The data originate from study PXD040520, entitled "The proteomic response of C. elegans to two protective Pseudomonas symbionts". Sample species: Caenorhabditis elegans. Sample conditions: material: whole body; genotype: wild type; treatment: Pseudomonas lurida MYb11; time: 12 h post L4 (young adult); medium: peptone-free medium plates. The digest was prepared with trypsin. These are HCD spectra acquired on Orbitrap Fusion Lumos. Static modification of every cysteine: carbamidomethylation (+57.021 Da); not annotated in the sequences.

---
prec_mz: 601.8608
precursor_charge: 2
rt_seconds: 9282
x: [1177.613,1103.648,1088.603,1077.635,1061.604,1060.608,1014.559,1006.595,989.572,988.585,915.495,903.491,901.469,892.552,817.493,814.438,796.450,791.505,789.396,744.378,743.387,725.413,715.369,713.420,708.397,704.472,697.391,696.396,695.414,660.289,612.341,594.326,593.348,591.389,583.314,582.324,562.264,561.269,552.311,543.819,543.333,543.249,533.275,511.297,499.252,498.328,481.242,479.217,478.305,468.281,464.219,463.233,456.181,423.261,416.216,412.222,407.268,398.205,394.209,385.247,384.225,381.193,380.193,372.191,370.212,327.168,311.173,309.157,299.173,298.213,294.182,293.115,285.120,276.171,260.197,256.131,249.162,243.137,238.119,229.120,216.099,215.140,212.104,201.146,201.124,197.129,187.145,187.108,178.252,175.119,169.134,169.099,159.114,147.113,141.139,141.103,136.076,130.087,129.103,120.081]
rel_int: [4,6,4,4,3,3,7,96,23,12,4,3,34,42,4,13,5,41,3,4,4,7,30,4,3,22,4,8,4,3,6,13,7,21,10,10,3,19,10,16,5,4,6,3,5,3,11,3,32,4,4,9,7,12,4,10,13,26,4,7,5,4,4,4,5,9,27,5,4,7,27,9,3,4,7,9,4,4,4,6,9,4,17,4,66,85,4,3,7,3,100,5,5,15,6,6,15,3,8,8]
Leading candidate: [+26.0157]-VANTSLIALFK, high, 85% or something else, very low, 15%
Calculated monoisotopic mass: 1201.7071 Da; Matched intensity: 61%; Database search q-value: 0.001; From protein: Small ribosomal subunit protein uS12 (rps-23, Q19877); Location: 125-135; Protein's organism: Caenorhabditis elegans; Precursor neutral mass: 1201.707 Da; Order not shown by the fragments: none
Ions assigned:
- y1, 147.11
- y2, 294.18
- y3, 407.27
- y4, 478.31
- y5, 591.39
- y6, 704.47
- y7, 791.51
- y8, 892.55
- y9, 1006.60
- y10, 1077.64
- b2, 197.13
- b3, 311.17
- b4, 412.22
- b5, 499.25
- b6, 612.34
- y1-H2O, 129.10
- y1-NH3, 130.09
- y2-H2O, 276.17
- y9-H2O, 988.59
- y9-NH3, 989.57
- y10-NH3, 1060.61
- b4-H2O, 394.21
- b5-H2O, 481.24
- b6-H2O, 594.33
- b7-NH3, 708.40
- a2, 169.13
- a4, 384.23
- p-NH3++, 593.35
- internal SL, 201.12
- internal NT, 216.10
- internal LIA, 298.21
- internal SLIA, 385.25
- internal NTSL, 416.22
- imm. F, 120.08
- y10-NH3 isotope, 1061.60